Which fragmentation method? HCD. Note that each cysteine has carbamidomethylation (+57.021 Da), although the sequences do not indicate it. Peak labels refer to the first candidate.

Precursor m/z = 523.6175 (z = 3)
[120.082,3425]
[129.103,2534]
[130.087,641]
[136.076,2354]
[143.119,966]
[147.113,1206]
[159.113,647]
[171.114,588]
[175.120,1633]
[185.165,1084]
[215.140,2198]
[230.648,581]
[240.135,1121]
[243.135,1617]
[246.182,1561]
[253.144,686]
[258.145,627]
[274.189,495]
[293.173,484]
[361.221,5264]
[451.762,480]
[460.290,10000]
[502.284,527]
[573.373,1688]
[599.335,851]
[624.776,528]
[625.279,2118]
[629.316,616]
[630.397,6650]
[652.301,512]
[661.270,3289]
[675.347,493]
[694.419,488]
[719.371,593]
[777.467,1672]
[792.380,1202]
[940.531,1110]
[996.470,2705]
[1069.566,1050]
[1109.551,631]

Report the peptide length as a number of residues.
Peptide length = 13 residues.

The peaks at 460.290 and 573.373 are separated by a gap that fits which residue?
A gap of 113.083 fits leucine or isoleucine (L/I), residue mass 113.084.

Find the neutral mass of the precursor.
1567.831 Da, found by subtracting 1.00728 from the m/z and multiplying the difference by 3.

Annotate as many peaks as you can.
[(175.120, "y1 +R"), (274.189, "y2 +V"), (361.221, "y3 +S"), (460.290, "y4 +V"), (230.648, "y4^2"), (573.373, "y5 +I"), (630.397, "y6 +G"), (777.467, "y7 +F"), (940.531, "y8 +Y"), (1069.566, "y9 +E"), (599.335, "y10^2 +K"), (243.135, "b2 +LE"), (629.316, "b5 +EKE"), (792.380, "b6 +Y"), (996.470, "b8 +FG"), (1109.551, "b9 +I"), (719.371, "y12-18^2"), (215.140, "a2"), (143.119, "internal GI-28"), (171.114, "internal GI"), (240.135, "internal EK-18"), (258.145, "internal EK"), (120.082, "imm. F"), (136.076, "imm. Y")]

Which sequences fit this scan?
LEEKEYFGIVSVR [0.99]

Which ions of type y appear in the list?
y1, y2, y3, y4, y5, y6, y7, y8, y9 and y10.